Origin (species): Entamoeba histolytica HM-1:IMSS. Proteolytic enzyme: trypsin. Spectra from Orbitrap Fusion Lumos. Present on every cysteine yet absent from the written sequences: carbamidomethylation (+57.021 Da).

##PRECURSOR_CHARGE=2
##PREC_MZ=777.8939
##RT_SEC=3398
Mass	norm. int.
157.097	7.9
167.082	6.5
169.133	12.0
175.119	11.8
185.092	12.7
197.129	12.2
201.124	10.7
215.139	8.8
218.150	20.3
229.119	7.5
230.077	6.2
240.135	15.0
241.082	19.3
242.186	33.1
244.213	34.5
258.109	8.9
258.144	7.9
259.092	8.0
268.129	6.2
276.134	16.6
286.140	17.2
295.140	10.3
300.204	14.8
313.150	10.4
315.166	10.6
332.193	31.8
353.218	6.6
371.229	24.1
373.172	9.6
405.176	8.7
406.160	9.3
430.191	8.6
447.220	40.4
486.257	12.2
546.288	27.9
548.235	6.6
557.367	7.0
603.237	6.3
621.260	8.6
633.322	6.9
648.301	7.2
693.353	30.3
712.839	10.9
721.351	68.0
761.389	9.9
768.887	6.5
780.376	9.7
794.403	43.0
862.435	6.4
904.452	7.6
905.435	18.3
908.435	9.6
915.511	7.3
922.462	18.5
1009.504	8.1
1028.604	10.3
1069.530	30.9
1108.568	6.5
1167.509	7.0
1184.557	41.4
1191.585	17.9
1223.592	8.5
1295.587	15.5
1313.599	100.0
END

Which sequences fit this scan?
IKEDFQTFVDNAK
Certainty: 99%

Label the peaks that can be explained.
  201.124 y2-17
  218.150 y2
  230.077 internal DN
  240.135 internal KE-18
  242.186 b2
  258.144 internal KE
  276.134 internal FQ
  315.166 y3-17
  332.193 y3
  353.218 b3-18
  371.229 b3
  373.172 internal KED
  430.191 y4-17
  447.220 y4
  486.257 b4
  546.288 y5
  633.322 b5
  648.301 y11-18^2+
  693.353 y6
  712.839 y12-17^2+
  721.351 y12^2+
  761.389 b6
  768.887 prec-18^2+
  794.403 y7
  862.435 b7
  904.452 y8-18
  905.435 y8-17
  922.462 y8
  1009.504 b8
  1069.530 y9
  1108.568 b9
  1184.557 y10
  1223.592 b10
  1295.587 y11-18
  1313.599 y11

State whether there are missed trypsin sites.
After K2; 1 in total.